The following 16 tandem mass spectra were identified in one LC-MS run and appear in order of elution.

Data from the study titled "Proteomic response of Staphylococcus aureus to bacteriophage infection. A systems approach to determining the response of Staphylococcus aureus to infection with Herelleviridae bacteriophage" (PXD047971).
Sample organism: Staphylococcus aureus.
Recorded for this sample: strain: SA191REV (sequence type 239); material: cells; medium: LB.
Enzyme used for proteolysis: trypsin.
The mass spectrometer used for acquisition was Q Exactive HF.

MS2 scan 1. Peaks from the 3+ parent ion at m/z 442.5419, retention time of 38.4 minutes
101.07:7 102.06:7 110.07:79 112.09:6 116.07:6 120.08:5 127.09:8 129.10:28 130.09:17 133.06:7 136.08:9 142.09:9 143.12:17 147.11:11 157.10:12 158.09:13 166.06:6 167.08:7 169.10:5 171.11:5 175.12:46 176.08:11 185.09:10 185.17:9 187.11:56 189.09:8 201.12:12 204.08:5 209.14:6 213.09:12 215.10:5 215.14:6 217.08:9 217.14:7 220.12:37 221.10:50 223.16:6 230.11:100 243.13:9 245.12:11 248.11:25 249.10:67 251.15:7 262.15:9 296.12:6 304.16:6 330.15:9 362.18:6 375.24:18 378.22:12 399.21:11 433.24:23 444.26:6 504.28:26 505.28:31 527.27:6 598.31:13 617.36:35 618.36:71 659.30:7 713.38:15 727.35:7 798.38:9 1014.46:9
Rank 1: DVPSEAEAQSHR
Estimated confidence: 98%
Calculated mass: 1324.6008 Da
Precursor error: +2.3 ppm
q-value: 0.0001
Source protein: Proline--tRNA ligase (proS, Q99UK9)
Observed mass: 1324.604 Da
Marked peaks: [(175.12, "y1"), (399.21, "y3"), (527.27, "y4"), (598.31, "y5"), (727.35, "y6"), (798.38, "y7"), (1014.46, "y9"), (215.10, "b2"), (158.09, "y1-NH3"), (187.11, "a2"), (101.07, "Q immonium"), (102.06, "E immonium"), (110.07, "H immonium"), (112.09, "R-NH3 immonium")]

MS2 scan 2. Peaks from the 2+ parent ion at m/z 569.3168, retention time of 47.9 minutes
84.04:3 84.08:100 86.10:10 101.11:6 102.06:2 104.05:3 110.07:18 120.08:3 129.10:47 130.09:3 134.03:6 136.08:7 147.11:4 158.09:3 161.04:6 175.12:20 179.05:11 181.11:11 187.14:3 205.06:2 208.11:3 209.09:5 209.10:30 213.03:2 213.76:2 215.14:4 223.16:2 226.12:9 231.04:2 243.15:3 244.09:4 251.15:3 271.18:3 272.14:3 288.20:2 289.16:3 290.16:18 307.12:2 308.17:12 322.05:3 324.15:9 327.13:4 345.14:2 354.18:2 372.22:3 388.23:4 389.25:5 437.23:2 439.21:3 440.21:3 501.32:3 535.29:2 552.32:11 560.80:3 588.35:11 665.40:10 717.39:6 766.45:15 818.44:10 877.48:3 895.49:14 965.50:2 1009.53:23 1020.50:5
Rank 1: KNETLYTIR
Estimated confidence: 99%
Calculated mass: 1136.6190 Da
Precursor error: +0.1 ppm
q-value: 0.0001
Source protein: Putative zinc metalloprotease SAV1262 (SAV1262, P63332)
Observed mass: 1136.619 Da
Marked peaks: [(175.12, "y1"), (288.20, "y2"), (389.25, "y3"), (552.32, "y4"), (665.40, "y5"), (766.45, "y6"), (895.49, "y7"), (1009.53, "y8"), (243.15, "b2"), (158.09, "y1-NH3"), (271.18, "y2-NH3"), (372.22, "y3-NH3"), (535.29, "y4-NH3"), (877.48, "y7-H2O"), (226.12, "b2-NH3"), (354.18, "b3-H2O"), (101.11, "a1"), (560.80, "parent-NH3^2"), (327.13, "internal-NET-H2O"), (345.14, "internal-NET"), (84.04, "E-H2O immonium"), (84.08, "K-NH3 immonium"), (86.10, "L/I immonium"), (102.06, "E immonium"), (136.08, "Y immonium")]

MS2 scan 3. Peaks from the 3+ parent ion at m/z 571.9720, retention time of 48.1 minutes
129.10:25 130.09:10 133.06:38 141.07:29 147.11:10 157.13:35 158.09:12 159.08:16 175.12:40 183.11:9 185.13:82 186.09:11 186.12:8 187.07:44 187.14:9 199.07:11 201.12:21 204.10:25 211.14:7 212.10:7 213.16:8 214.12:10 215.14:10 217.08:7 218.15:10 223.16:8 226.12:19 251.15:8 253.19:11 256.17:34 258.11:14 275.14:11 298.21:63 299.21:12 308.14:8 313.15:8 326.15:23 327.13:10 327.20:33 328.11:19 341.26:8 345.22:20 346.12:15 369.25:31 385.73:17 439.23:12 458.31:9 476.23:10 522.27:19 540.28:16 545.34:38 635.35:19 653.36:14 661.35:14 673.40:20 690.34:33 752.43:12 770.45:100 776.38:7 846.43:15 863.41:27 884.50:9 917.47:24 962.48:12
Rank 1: TSHITIVVSDGKEEAK
Estimated confidence: 99%
Calculated mass: 1712.8945 Da
Precursor error: -0.2 ppm
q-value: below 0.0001
Source protein: Large ribosomal subunit protein uL22 (rplV, Q99S26)
Observed mass: 1712.894 Da
Marked peaks: [(147.11, "y1"), (218.15, "y2"), (476.23, "y4"), (661.35, "y6"), (776.38, "y7"), (863.41, "y8"), (962.48, "y9"), (326.15, "b3"), (439.23, "b4"), (540.28, "b5"), (653.36, "b6"), (752.43, "b7"), (129.10, "y1-H2O"), (130.09, "y1-NH3"), (201.12, "y2-NH3"), (308.14, "b3-H2O"), (522.27, "b5-H2O"), (635.35, "b6-H2O")]

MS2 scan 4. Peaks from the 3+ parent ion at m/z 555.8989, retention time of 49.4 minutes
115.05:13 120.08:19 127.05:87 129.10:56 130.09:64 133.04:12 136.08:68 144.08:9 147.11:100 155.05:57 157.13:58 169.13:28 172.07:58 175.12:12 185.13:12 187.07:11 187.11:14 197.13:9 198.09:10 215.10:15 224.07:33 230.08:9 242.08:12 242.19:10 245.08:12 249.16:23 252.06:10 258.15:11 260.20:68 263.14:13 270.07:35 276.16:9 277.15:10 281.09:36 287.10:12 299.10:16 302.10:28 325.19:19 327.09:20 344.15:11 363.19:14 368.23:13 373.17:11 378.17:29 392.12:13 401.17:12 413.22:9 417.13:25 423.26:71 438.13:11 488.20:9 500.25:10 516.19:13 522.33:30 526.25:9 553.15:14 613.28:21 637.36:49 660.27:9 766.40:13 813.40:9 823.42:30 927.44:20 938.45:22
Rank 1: MPVQFEC(+57.02)NC(+57.02)SHEK
Estimated confidence: 90%
Calculated mass: 1664.6745 Da
Precursor error: +0.2 ppm
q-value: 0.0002
Source protein: 33 kDa chaperonin (hslO, P64400)
Observed mass: 1664.675 Da
Marked peaks: [(147.11, "y1"), (276.16, "y2"), (413.22, "y3"), (500.25, "y4"), (660.27, "y5"), (129.10, "y1-H2O"), (130.09, "y1-NH3"), (258.15, "y2-H2O"), (120.08, "F immonium"), (133.04, "C(cam) immonium")]
Apparently also in the isolation window: GNDGEDVYLK [z=2] - b2 172.07, y2 260.20, b3 287.10, y3 423.26, y4 522.33, y5 637.36, y6 766.40, y7 823.42, y8 938.45

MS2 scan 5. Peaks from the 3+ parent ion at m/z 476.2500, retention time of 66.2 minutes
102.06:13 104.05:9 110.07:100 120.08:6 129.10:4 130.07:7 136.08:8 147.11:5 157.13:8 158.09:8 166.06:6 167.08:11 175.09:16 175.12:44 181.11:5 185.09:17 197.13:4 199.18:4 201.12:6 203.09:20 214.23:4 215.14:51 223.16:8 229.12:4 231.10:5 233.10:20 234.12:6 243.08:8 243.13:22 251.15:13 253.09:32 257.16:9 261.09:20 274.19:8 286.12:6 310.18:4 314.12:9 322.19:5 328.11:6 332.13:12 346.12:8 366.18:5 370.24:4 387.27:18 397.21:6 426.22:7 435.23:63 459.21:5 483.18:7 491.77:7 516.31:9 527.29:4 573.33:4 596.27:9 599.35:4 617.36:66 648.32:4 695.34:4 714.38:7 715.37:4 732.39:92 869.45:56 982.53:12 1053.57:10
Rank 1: IEMALHDTEIVR
Estimated confidence: 99%
Calculated mass: 1425.7286 Da
Precursor error: -0.3 ppm
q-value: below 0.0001
Source protein: Formate acetyltransferase (pflB, Q99WZ7)
Observed mass: 1425.728 Da
Marked peaks: [(175.12, "y1"), (274.19, "y2"), (387.27, "y3"), (516.31, "y4"), (617.36, "y5"), (732.39, "y6"), (869.45, "y7"), (435.23, "y7^2"), (982.53, "y8"), (491.77, "y8^2"), (1053.57, "y9"), (527.29, "y9^2"), (243.13, "b2"), (158.09, "y1-NH3"), (257.16, "y2-NH3"), (370.24, "y3-NH3"), (599.35, "y5-H2O"), (714.38, "y6-H2O"), (715.37, "y6-NH3"), (426.22, "y7-H2O^2"), (648.32, "y11-H2O^2"), (215.14, "a2"), (175.09, "internal-MA-CO"), (203.09, "internal-MA"), (223.16, "internal-LH-CO"), (231.10, "internal-TE"), (233.10, "internal-EM-CO"), (243.08, "internal-EM-H2O"), (251.15, "internal-LH"), (253.09, "internal-HD"), (261.09, "internal-EM"), (314.12, "internal-EMA-H2O"), (322.19, "internal-ALH"), (328.11, "internal-DTE-H2O"), (332.13, "internal-EMA"), (346.12, "internal-DTE"), (366.18, "internal-LHD"), (459.21, "internal-DTEI"), (483.18, "internal-HDTE"), (102.06, "E immonium"), (104.05, "M immonium"), (110.07, "H immonium")]

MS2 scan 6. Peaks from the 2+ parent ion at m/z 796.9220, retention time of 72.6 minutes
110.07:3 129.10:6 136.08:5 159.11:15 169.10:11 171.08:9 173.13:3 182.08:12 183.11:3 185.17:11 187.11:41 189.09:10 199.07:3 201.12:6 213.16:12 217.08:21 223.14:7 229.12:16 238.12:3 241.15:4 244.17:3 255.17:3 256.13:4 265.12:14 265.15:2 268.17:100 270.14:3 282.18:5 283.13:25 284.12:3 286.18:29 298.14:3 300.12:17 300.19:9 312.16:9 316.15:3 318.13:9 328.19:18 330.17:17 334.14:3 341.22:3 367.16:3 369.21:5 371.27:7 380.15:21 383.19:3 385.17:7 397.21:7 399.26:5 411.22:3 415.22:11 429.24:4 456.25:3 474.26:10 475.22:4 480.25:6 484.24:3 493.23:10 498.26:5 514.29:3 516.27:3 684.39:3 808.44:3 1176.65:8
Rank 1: TSEVPSAIFGTMKPK
Estimated confidence: 90%
Calculated mass: 1591.8280 Da
Precursor error: +0.9 ppm
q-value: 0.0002
Observed mass: 1591.829 Da
Marked peaks: [(244.17, "y2"), (808.44, "y7"), (1176.65, "y11"), (189.09, "b2"), (318.13, "b3"), (129.10, "y1-H2O"), (171.08, "b2-H2O"), (300.12, "b3-H2O")]

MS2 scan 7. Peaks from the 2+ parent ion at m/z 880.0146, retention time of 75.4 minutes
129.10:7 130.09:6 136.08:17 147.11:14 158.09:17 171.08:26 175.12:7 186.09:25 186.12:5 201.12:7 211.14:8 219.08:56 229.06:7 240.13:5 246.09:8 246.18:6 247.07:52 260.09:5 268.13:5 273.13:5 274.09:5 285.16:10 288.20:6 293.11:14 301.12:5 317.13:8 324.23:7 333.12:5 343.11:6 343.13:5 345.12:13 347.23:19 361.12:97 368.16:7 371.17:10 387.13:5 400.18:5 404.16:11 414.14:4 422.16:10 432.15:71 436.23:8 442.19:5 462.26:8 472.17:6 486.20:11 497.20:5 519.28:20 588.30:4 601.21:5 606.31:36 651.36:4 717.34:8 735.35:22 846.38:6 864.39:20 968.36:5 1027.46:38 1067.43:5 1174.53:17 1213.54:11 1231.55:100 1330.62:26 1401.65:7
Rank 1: IPLIVLTSDRPHELR
Estimated confidence: 90%
Calculated mass: 1758.0152 Da
Precursor error: -0.3 ppm
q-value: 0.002
Source protein: 2-succinyl-5-enolpyruvyl-6-hydroxy-3-cyclohexene-1-carboxylate synthase (menD, Q99V50)
Observed mass: 1758.015 Da
Marked peaks: [(175.12, "y1"), (288.20, "y2"), (651.36, "y5"), (211.14, "b2"), (324.23, "b3"), (158.09, "y1-NH3")]

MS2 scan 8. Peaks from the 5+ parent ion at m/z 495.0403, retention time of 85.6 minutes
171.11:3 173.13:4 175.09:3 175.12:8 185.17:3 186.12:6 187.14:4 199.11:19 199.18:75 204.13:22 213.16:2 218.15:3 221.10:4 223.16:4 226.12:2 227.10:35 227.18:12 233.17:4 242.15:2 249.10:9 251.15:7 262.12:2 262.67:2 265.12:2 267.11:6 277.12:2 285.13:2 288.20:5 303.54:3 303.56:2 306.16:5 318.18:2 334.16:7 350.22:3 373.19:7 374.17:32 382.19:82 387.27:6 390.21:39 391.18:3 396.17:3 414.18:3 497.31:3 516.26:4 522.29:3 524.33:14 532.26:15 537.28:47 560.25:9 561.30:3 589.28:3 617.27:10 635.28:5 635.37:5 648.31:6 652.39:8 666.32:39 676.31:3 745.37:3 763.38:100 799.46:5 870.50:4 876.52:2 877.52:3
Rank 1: GTEHFVSDLHGEYEAFQHVLR
Estimated confidence: 90%
Calculated mass: 2470.1666 Da
Precursor error: -0.6 ppm
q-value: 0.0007
Source protein: Fructose-1,6-bisphosphatase class 3 (fbp, Q99RB9)
Observed mass: 2470.165 Da
Marked peaks: [(175.12, "y1"), (288.20, "y2"), (387.27, "y3"), (524.33, "y4"), (262.67, "y4^2"), (652.39, "y5"), (799.46, "y6"), (870.50, "y7"), (635.37, "y5-NH3"), (318.18, "y5-NH3^2"), (666.32, "y11-NH3^2")]

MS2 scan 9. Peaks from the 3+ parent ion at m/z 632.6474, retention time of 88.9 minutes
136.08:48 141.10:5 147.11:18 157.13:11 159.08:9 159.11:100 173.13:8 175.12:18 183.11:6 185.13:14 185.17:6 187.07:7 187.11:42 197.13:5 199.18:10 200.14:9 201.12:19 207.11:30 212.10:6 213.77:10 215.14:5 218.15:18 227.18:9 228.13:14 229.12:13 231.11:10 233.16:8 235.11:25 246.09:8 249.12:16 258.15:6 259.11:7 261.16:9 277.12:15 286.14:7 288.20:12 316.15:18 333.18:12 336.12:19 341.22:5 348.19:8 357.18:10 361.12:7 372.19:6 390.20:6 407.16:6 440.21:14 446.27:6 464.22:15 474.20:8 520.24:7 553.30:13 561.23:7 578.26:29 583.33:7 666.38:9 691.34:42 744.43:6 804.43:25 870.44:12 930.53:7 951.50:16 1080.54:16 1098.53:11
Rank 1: (-17.03)-QTIDLLMPMSEAHASLR
Estimated confidence: 90%
Calculated mass: 1894.9281 Da
Precursor error: -4.1 ppm
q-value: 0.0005
Observed mass: 1894.920 Da
Marked peaks: [(175.12, "y1"), (288.20, "y2"), (446.27, "y4"), (583.33, "y5"), (870.44, "y8"), (1098.53, "y10")]

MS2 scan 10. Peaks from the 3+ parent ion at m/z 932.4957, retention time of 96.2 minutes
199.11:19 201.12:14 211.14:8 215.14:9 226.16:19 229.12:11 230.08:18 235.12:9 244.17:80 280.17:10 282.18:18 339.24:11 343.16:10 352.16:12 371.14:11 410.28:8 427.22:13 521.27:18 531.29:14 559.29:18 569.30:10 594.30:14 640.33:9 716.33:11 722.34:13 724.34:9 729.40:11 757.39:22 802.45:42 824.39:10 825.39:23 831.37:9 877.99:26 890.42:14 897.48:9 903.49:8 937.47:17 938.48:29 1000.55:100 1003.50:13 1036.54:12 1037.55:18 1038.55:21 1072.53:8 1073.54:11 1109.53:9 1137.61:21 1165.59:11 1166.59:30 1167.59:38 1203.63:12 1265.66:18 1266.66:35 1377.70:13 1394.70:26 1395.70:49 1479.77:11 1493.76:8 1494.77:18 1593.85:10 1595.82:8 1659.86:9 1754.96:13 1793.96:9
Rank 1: APLKDDSYISLIDNLHPTPALGGYPK
Estimated confidence: 99%
Calculated mass: 2794.4541 Da
Precursor error: +4.0 ppm
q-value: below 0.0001
Observed mass: 2794.465 Da
Marked peaks: [(244.17, "y2"), (521.27, "y5"), (802.45, "y8"), (903.49, "y9"), (1000.55, "y10"), (1137.61, "y11"), (569.30, "y11^2"), (1479.77, "y14"), (282.18, "b3"), (410.28, "b4"), (640.33, "b6"), (890.42, "b8"), (1003.50, "b9"), (1203.63, "b11"), (226.16, "y2-H2O"), (1072.53, "b10-H2O"), (938.48, "b17-NH3^2"), (339.24, "internal-PLK"), (343.16, "internal-IDN"), (559.29, "internal-PALGGY")]
Apparently also in the isolation window: GNPTVEVEVLTESGAFGR [z=2] - y6 594.30, y8 824.39, y9 937.47, y10 1036.54, b10 1038.55, y11 1165.59

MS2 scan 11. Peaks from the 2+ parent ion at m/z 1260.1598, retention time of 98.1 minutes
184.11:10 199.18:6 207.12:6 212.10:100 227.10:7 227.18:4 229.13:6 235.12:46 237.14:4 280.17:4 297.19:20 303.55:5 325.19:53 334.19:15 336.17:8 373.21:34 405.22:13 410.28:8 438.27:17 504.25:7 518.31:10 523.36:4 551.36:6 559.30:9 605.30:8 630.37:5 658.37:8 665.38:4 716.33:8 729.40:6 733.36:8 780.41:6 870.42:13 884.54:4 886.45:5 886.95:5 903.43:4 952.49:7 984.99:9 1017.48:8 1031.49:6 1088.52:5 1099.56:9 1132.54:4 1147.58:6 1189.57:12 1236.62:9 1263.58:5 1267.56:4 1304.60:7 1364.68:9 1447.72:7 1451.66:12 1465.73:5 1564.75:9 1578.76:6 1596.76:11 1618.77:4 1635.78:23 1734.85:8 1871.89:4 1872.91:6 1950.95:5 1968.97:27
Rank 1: LLPNIPHVAIFDTAFHQTMPEK
Estimated confidence: 99%
Calculated mass: 2518.3043 Da
Precursor error: +0.3 ppm
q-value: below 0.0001
Source protein: Acetate kinase (ackA, Q931P6)
Observed mass: 2518.305 Da
Marked peaks: [(373.21, "y3"), (504.25, "y4"), (605.30, "y5"), (733.36, "y6"), (870.42, "y7"), (1017.48, "y8"), (1088.52, "y9"), (1189.57, "y10"), (1304.60, "y11"), (1451.66, "y12"), (1564.75, "y13"), (1635.78, "y14"), (1734.85, "y15"), (1968.97, "y17"), (984.99, "y17^2"), (227.18, "b2"), (438.27, "b4"), (551.36, "b5"), (884.54, "b8"), (716.33, "y6-NH3"), (1618.77, "y14-NH3"), (1950.95, "y17-H2O"), (199.18, "a2"), (410.28, "a4"), (523.36, "a5"), (325.19, "internal-LPN"), (334.19, "internal-PHV"), (405.22, "internal-PHVA"), (518.31, "internal-PHVAI"), (559.30, "internal-PNIPH"), (658.37, "internal-PNIPHV"), (665.38, "internal-PHVAIF")]

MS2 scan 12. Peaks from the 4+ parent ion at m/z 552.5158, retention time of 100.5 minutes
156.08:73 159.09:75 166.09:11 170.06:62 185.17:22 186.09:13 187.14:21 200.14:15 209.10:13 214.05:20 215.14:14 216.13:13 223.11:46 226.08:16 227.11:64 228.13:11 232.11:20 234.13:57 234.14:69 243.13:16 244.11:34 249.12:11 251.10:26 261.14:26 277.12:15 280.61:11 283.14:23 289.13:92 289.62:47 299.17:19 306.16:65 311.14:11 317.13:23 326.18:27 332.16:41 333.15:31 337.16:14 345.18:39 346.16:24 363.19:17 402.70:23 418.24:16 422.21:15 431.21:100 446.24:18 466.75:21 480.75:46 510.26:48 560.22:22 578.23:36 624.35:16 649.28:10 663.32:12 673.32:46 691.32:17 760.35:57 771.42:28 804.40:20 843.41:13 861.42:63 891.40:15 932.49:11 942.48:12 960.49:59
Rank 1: HTDHSILGVIENMSYFESK
Estimated confidence: 99%
Calculated mass: 2206.0365 Da
Precursor error: -1.1 ppm
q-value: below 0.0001
Observed mass: 2206.034 Da
Marked peaks: [(234.14, "y2"), (363.19, "y3"), (510.26, "y4"), (673.32, "y5"), (760.35, "y6"), (891.40, "y7"), (578.23, "b5"), (289.62, "b5^2"), (691.32, "b6"), (346.16, "b6^2"), (804.40, "b7"), (402.70, "b7^2"), (861.42, "b8"), (431.21, "b8^2"), (960.49, "b9"), (480.75, "b9^2"), (216.13, "y2-H2O"), (345.18, "y3-H2O"), (560.22, "b5-H2O"), (280.61, "b5-H2O^2"), (843.41, "b8-H2O"), (422.21, "b8-H2O^2"), (942.48, "b9-H2O"), (663.32, "a6"), (932.49, "a9"), (215.14, "internal-IE-CO"), (223.11, "internal-SY-CO"), (243.13, "internal-IE"), (249.12, "internal-FE-CO"), (251.10, "internal-SY"), (277.12, "internal-FE"), (283.14, "internal-YF-CO"), (311.14, "internal-YF")]

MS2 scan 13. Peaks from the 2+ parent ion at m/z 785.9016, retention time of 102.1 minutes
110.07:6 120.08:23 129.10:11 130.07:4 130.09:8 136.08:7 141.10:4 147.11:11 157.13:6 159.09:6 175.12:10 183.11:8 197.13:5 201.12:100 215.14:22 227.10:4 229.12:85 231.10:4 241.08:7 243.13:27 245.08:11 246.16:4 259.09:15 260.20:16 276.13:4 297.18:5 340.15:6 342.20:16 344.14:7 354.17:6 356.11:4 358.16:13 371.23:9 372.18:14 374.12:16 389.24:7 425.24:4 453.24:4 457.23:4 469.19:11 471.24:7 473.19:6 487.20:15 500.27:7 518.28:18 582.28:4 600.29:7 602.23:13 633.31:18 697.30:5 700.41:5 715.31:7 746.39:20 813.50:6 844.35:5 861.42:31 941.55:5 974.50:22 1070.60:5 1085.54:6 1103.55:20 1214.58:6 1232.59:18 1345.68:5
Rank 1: (-17.03)-QNFQEQLNNLIAR
Estimated confidence: 90%
Calculated mass: 1569.7900 Da
Precursor error: -0.8 ppm
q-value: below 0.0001
Observed mass: 1569.789 Da
Marked peaks: [(175.12, "y1"), (246.16, "y2"), (700.41, "y6"), (813.50, "y7"), (941.55, "y8"), (1070.60, "y9"), (120.08, "F immonium")]

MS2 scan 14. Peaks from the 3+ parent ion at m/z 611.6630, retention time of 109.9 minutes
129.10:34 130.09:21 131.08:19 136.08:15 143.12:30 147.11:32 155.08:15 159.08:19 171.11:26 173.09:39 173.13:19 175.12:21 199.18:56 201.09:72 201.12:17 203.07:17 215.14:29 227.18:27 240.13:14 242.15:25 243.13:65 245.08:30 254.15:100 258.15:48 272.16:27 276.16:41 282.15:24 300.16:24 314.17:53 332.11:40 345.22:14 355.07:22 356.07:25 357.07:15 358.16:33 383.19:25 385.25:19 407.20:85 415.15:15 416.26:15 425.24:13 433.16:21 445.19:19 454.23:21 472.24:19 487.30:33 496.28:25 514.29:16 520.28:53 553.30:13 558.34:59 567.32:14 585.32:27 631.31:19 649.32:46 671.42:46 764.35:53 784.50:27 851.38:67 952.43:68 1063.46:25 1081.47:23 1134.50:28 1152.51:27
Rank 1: LQTEDYDAIILAAAGLR
Estimated confidence: 90%
Calculated mass: 1831.9680 Da
Precursor error: -0.4 ppm
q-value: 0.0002
Source protein: Porphobilinogen deaminase (hemC, P64340)
Observed mass: 1831.967 Da
Marked peaks: [(175.12, "y1"), (345.22, "y3"), (416.26, "y4"), (487.30, "y5"), (558.34, "y6"), (671.42, "y7"), (784.50, "y8"), (242.15, "b2"), (472.24, "b4"), (454.23, "b4-H2O"), (136.08, "Y immonium")]
Apparently also in the isolation window: ASLIEAVAETSDELMEK [z=3] - y1 147.11, b2 159.08, b3 272.16, y2 276.16, b4 385.25, y3 407.20, b5 514.29, y4 520.28, b6 585.32, y5 649.32, y6 764.35, y7 851.38, y8 952.43, y9 1081.47, y10 1152.51

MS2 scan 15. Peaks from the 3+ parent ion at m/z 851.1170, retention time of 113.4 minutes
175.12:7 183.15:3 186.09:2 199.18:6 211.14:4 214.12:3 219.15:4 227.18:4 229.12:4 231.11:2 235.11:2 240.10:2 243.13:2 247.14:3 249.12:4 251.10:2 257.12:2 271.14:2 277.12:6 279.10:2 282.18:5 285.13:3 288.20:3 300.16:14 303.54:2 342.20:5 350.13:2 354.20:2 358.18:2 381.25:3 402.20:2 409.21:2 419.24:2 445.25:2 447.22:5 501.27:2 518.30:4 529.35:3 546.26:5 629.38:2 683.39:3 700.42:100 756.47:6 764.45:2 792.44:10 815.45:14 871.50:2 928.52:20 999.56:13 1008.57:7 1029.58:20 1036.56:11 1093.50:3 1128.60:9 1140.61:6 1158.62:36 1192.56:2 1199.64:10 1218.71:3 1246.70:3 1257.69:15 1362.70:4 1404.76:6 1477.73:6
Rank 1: VLRPYYPFPLIVDDAFVHFDK
Estimated confidence: 90%
Calculated mass: 2550.3311 Da
Precursor error: -0.8 ppm
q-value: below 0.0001
Observed mass: 2550.329 Da
Marked peaks: [(409.21, "y3"), (546.26, "y4"), (1093.50, "y9"), (1192.56, "y10"), (629.38, "b5"), (792.44, "b6"), (445.25, "b7^2"), (1036.56, "b8"), (1246.70, "b10"), (764.45, "a6"), (1008.57, "a8"), (1218.71, "a10")]

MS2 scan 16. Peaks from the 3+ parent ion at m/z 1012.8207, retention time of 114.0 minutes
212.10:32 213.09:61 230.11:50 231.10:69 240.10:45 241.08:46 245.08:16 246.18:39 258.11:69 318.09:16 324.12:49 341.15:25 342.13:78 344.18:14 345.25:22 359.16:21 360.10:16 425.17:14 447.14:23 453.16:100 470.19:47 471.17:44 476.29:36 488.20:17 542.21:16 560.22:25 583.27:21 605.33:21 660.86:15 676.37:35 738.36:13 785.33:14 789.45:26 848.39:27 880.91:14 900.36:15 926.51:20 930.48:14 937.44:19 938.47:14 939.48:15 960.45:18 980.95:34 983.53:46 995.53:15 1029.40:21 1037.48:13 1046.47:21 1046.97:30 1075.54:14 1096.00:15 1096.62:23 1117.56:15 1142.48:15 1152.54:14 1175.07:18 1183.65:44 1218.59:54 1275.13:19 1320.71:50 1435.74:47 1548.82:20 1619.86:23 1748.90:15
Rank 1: QETELSDDELQEAIDHSLGHLAEMVVK
Estimated confidence: 99%
Calculated mass: 3035.4394 Da
Precursor error: +0.3 ppm
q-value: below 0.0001
Source protein: Trigger factor (tig, P66934)
Observed mass: 3035.440 Da
Marked peaks: [(246.18, "y2"), (345.25, "y3"), (476.29, "y4"), (605.33, "y5"), (676.37, "y6"), (789.45, "y7"), (926.51, "y8"), (983.53, "y9"), (1096.62, "y10"), (1183.65, "y11"), (1320.71, "y12"), (660.86, "y12^2"), (1435.74, "y13"), (1548.82, "y14"), (1619.86, "y15"), (1748.90, "y16"), (995.53, "y18^2"), (1117.56, "y20^2"), (1175.07, "y21^2"), (1218.59, "y22^2"), (1275.13, "y23^2"), (258.11, "b2"), (359.16, "b3"), (488.20, "b4"), (240.10, "b2-H2O"), (241.08, "b2-NH3"), (341.15, "b3-H2O"), (342.13, "b3-NH3"), (470.19, "b4-H2O"), (471.17, "b4-NH3"), (583.27, "b5-H2O"), (785.33, "b7-H2O"), (900.36, "b8-H2O"), (1029.40, "b9-H2O"), (1142.48, "b10-H2O"), (1046.97, "b19-H2O^2"), (230.11, "a2"), (213.09, "internal-ET-H2O"), (231.10, "internal-ET"), (245.08, "internal-DE"), (318.09, "internal-SDD"), (344.18, "internal-TEL"), (360.10, "internal-DDE"), (447.14, "internal-SDDE")]